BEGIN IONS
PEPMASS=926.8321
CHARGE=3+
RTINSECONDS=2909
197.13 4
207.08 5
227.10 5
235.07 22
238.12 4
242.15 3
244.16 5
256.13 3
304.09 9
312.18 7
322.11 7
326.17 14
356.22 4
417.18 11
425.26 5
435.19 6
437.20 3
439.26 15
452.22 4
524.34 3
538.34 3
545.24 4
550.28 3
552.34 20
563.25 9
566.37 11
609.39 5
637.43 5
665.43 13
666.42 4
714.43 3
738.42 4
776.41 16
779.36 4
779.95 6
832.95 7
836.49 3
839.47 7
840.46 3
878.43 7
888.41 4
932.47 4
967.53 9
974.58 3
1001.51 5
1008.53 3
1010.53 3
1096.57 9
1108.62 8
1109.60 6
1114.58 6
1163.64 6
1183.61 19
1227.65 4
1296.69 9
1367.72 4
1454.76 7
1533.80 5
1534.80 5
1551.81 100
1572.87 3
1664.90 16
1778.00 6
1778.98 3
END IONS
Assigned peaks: 312.18: y2, 425.26: y3, 538.34: y4, 609.39: y5, 738.42: y6, 839.47: y7, 967.53: y8, 1096.57: y9, 1183.61: y10, 1296.69: y11, 1367.72: y12, 1454.76: y13, 1551.81: y14, 776.41: y14^2, 1664.90: y15, 832.95: y15^2, 1778.00: y16, 1108.62: y20^2, 235.07: b2, 322.11: b3, 435.19: b4, 563.25: b5, 888.41: b8, 1001.51: b9, 1114.58: b10, 1227.65: b11, 1533.80: y14-18, 1534.80: y14-17, 1163.64: y21-18^2, 304.09: b3-18, 417.18: b4-18, 545.24: b5-18, 207.08: a2, 197.13: internal-PV, 238.12: internal-PSA-18, 242.15: internal-LQ, 256.13: internal-PSA, 326.17: internal-PVE, 356.22: internal-ELL, 439.26: internal-PVEL, 552.34: internal-PVELL, 665.43: internal-PVELLL
Ranking:
- M[Oxidation]SSLQPVELLLPSALSEQTEALIHR (prob. 99%)
Chemical formula: C121H204N32O40S; Calculated monoisotopic mass: 2777.4633 Da; Explained intensity: 82%; Cleavages seen: 20 of 24; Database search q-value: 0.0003; Order not fixed by the main ion series: M1-S2, P6-E8, H24-R25

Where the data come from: Derived from Homo sapiens. Sample conditions: strain: HSkMC; material: skeletal muscle cells; genotype: overexpression of Flag-tagged cFeimin; treatment: adenoviral infection; bait Flag-cFeimin; time: 48 h differentiation; extract: anti-Flag (DYKDDDK) agarose pull-down; fraction: gel region 75-150 kDa. Peptides were generated by digestion with trypsin. Instrument = Orbitrap Fusion; fragmentation = HCD.